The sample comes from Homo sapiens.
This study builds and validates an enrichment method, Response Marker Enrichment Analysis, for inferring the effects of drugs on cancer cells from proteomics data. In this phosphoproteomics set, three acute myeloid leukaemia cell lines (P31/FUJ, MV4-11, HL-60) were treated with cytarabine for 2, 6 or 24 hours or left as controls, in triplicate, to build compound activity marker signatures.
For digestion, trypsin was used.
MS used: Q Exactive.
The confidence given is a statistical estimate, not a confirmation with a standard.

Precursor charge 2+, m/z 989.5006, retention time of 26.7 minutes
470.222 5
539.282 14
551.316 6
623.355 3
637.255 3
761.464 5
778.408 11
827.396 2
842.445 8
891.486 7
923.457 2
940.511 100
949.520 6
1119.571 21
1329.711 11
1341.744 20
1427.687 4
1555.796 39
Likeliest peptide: VPKPEPIPEPKEPS[+79.9663]PEK
Certainty: good, 90%
Calculated mass: 1976.9860 Da | Error: +0.3 ppm | Matched intensity: 92% | Protein: Serine/arginine repetitive matrix protein 1 (SRRM1, Q8IYB3) | Protein's organism: Homo sapiens | Measured neutral mass: 1976.987 Da
Peak annotations:
y5-H3PO4 539.282
b5 551.316
y5 637.255
b7 761.464
y14-H3PO4^2 778.408
y14^2 827.396
y15-H3PO4^2 842.445
parent-H3PO4^2 940.511
y10-H3PO4 1119.571
y12-H3PO4 1329.711
b12 1341.744
y12 1427.687
y14-H3PO4 1555.796